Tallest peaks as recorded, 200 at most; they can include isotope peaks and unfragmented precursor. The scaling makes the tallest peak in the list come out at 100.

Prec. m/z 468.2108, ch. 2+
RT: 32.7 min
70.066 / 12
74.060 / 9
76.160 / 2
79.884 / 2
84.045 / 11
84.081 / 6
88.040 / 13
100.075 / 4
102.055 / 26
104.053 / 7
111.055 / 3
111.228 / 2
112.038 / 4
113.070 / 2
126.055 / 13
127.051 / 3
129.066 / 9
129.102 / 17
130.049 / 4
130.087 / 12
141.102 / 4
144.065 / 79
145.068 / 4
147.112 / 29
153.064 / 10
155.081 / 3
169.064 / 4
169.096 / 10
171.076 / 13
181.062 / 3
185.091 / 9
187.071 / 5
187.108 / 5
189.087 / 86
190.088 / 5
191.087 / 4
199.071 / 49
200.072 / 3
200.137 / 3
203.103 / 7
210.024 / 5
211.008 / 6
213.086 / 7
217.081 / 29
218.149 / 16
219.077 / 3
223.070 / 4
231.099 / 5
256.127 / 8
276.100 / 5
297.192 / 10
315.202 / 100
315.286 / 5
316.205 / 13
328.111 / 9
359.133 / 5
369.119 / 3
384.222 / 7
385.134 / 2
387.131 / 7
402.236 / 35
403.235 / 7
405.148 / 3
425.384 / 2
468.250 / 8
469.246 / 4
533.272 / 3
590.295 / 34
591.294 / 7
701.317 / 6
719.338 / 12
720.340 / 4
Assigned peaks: y1 +K (147.11); y2 +A (218.15); y3 +P (315.20); y4 +S (402.24); y5 +M (533.27); y6 +G (590.30); y7 +E (719.34); b2 +DT (217.08); y1-H2O (129.10); y1-NH3 (130.09); y2-H2O (200.14); y3-H2O (297.19); y4-H2O (384.22); b2-H2O (199.07); b3-H2O (328.11); b4-H2O (385.13); a1 (88.04); a2 (189.09); PA-CO internal (141.10); PA internal (169.10); SP internal (185.09); EG internal (187.07); TE-CO internal (203.10); TE-H2O internal (213.09); MS internal (219.08); TE internal (231.10); SPA internal (256.13); GMS internal (276.10); immonium P (70.07); immonium T (74.06); immonium E-H2O (84.05); immonium K-NH3 (84.08); immonium E (102.06); immonium M (104.05); y3 M+1 (316.21); y6 M+1 (591.29); y7 M+1 (720.34)
Top candidate: DTEGMSPAK (confidence 99%)
Mass error: +0.5 ppm
Intensity explained: 72%
Cleavages seen: 7 of 8
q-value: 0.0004

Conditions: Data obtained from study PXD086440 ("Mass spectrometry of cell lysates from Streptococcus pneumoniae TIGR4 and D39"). Organisms in this study: Streptococcus pneumoniae TIGR4 and Streptococcus pneumoniae D39. Proteolysis: trypsin. The peptide ions were fragmented by HCD; the mass spectrometer was Q Exactive HF.